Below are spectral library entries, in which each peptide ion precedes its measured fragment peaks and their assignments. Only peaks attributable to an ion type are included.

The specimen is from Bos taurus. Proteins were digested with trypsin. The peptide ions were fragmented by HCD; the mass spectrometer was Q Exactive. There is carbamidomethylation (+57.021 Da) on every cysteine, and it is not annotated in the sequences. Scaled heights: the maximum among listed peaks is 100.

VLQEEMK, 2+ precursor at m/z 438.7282
productMz=147.113; h=72; ion=y1
productMz=185.165; h=100; ion=a2
productMz=213.160; h=35; ion=b2
productMz=664.296; h=48; ion=y5
productMz=777.383; h=35; ion=y6
Chance of being right: 85%

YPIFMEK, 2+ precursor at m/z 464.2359
productMz=147.113; h=29; ion=y1
productMz=183.149; h=61; ion=int PI-CO
productMz=211.144; h=24; ion=int PI
productMz=233.128; h=26; ion=a2
productMz=258.144; h=16; ion=y2-H2O
productMz=261.092; h=7; ion=int ME
productMz=261.124; h=17; ion=b2
productMz=276.156; h=18; ion=y2
productMz=279.116; h=6; ion=int FM
productMz=358.211; h=21; ion=int PIF
productMz=382.703; h=91; ion=y6^2
productMz=407.194; h=30; ion=y3
productMz=554.265; h=100; ion=y4
productMz=618.294; h=7; ion=int PIFME
productMz=667.349; h=70; ion=y5
productMz=764.407; h=92; ion=y6
Chance of being right: 99%